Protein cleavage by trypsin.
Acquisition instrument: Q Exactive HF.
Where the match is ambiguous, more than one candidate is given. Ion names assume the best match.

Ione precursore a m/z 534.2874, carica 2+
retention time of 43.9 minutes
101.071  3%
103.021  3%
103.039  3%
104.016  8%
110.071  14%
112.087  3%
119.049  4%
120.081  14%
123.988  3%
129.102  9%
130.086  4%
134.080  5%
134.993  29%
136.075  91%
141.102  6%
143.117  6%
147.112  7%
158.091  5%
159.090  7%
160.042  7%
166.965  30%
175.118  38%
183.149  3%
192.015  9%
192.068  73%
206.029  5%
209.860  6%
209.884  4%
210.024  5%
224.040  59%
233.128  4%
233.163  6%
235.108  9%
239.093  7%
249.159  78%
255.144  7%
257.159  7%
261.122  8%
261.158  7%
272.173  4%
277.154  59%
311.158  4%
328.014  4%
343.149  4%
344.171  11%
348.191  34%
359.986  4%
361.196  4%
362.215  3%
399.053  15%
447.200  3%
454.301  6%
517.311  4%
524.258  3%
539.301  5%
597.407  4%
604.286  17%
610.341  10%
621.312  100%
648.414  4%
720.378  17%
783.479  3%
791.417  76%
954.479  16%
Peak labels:
112.09: immonium R-17
136.08: immonium Y
158.09: y1-17
159.09: immonium W
175.12: y1
233.13: internal-PY-28
235.11: internal-YA
249.16: a2
261.12: internal-PY
277.15: b2
311.16: y4^2+
344.17: y2-17
348.19: b3
361.20: y2
447.20: internal-PYW
524.26: y3
604.29: y4-17
621.31: y4
720.38: y5
791.42: y6
954.48: y7
Peptide call: LYAVPYWR
Posterior probability: 99%
Next best: -
PTMs: none
Calculated monoisotopic mass: 1066.5600 Da
Error: +0.2 ppm
Share of listed intensity explained: 58%
Bond coverage: 7 of 7
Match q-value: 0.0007
Observed mass: 1066.560 Da
Residues the ladder does not order: none